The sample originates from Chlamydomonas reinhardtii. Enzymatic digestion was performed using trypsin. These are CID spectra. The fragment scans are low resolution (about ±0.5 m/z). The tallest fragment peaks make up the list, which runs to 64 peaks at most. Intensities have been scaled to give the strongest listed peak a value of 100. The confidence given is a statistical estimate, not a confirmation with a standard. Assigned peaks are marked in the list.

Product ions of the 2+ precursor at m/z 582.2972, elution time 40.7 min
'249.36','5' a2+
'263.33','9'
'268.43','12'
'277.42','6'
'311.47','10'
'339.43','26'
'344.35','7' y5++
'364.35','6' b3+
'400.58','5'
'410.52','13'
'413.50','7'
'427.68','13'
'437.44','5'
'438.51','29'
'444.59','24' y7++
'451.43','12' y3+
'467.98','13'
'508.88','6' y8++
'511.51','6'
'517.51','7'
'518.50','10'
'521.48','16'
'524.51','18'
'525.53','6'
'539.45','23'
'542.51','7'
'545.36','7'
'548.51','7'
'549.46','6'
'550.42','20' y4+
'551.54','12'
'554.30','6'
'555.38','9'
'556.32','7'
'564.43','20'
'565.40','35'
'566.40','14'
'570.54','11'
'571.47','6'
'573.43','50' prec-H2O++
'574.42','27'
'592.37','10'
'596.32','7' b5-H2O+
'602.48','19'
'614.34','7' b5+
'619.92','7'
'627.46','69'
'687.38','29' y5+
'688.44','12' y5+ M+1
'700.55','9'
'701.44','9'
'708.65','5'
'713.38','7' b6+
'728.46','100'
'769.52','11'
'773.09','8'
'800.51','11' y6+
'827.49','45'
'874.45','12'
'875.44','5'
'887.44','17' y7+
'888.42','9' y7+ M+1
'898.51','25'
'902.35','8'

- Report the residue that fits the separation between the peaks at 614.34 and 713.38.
  The match is valine (V): gap 99.04, residue mass 99.07.

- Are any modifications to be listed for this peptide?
  Nope.

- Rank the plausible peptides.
  FESLHVFER (confidence 0.99)

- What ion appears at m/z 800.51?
  Assignment for m/z 800.51: y6+, i.e. the last 6 residues (LHVFER), charge 1+.

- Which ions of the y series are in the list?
  y3, y4, y5, y6, y7 and y8.

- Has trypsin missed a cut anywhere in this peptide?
  None present.

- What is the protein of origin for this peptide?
  Uncharacterized protein (CHLRE_10g421300v5, A0A2K3D970), residues 194 to 202.